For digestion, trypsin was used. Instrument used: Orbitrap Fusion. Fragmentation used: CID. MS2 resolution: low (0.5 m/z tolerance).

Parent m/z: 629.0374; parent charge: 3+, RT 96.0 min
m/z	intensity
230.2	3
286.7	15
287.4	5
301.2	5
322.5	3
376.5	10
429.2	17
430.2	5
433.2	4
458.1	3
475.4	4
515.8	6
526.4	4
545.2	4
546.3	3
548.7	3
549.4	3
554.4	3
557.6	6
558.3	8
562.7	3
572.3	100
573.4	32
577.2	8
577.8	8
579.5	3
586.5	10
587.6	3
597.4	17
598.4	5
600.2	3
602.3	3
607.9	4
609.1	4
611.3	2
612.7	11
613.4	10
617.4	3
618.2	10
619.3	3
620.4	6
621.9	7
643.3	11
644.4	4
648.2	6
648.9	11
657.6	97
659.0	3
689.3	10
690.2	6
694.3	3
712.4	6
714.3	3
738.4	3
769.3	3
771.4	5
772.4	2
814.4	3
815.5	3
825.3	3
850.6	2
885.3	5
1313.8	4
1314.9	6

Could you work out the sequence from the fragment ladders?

The 3+ precursor ion, m/z 629.0374, has neutral mass 1884.090 Da.

y ladder as read from the C-terminus, with water plus a proton (19.018) as the base:
y1 376.5: +357.5 = K(+229.16)
y2 475.4: +98.9 = V
y3 572.3: +96.9 = P
y4 643.3: +71.0 = A
y5 714.3: +71.0 = A
y6 771.4: +57.1 = G
How far from the last y ion to MH+? 1113.7 = an unresolved gap

Series: b; read from: N-terminus; start: a proton (1.007):
b1 301.2: +300.2 = A with the terminal +229.16
b2 429.2: +128.0 = Q
b3 526.4: +97.2 = P
b? 712.4: +186.0 = a gap (could be W, or A + D, or E + G, or S + V, in either order)
b? 769.3: +56.9 = G
b? 1313.8: +544.5 = an unresolved gap
Whole peptide (MH+, less water) minus the last b ion: 553.3 = an unresolved gap

From b 769.3, y 771.4 and the neutral mass: 345.4 = an unresolved gap

The steps fix [TMT6plex]-AQP<gap 186.0>G<gap 345.4>GAAPVK[TMT6plex], where a mass stands for residues that they leave open.

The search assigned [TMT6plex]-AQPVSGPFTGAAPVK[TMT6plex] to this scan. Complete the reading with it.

Gap 186.0 -> VS (186.100)
Gap 345.4 -> PFT (345.169)
Its calculated mass is 1884.087 Da, and the precursor gives 1884.090.

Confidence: firm
Peak labels: y3^2+ (286.7) | b1 (301.2) | y1 (376.5) | b2 (429.2) | b2 isotope (430.2) | y2 (475.4) | b3 (526.4) | y3-H2O (554.4) | y3 (572.3) | y3 isotope (573.4) | b10^2+ (586.5) | a4 (597.4) | b11-H2O^2+ (612.7) | y4 (643.3) | y4 isotope (644.4) | b12^2+ (657.6) | b5 (712.4) | y5 (714.3) | b6 (769.3) | y6 (771.4) | y6 isotope (772.4) | b12 (1313.8)